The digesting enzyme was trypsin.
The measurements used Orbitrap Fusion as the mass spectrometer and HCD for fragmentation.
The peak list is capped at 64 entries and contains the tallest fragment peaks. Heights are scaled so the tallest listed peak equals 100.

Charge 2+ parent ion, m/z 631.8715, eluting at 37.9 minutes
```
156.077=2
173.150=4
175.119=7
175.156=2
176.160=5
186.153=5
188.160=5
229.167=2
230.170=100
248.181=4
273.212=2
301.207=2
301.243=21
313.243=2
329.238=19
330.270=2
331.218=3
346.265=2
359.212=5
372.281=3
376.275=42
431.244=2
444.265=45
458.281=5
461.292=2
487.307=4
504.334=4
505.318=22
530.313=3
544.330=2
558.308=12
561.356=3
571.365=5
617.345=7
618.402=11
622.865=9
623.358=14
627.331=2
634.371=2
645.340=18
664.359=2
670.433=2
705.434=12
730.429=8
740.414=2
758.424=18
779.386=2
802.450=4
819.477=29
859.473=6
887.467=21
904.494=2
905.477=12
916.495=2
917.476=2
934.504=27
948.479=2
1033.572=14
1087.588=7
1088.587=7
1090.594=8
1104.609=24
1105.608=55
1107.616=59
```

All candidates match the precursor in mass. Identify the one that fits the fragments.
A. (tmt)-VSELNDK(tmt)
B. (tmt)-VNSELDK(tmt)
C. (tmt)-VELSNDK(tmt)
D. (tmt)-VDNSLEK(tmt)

Result: D, (tmt)-VDNSLEK(tmt). Matched fragment ions of the b and y series: 4 for A, 5 for B, 6 for C and 12 for D.

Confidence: 99%
What each peak is: 230.170 is intact tag | 301.243 is a_1 | 329.238 is b_1 | 376.275 is y_1 | 444.265 is b_2 | 487.307 is y_2-H2O | 505.318 is y_2 | 530.313 is a_3 | 558.308 is b_3 | 617.345 is a_4 | 618.402 is y_3 | 622.865 is precursor-H2O²⁺ | 623.358 is precursor-NH3²⁺ | 627.331 is b_4-H2O | 645.340 is b_4 | 705.434 is y_4 | 730.429 is a_5 | 740.414 is b_5-H2O | 758.424 is b_5 | 802.450 is y_5-NH3 | 819.477 is y_5 | 859.473 is a_6 | 887.467 is b_6 | 916.495 is y_6-H2O | 917.476 is y_6-NH3 | 934.504 is y_6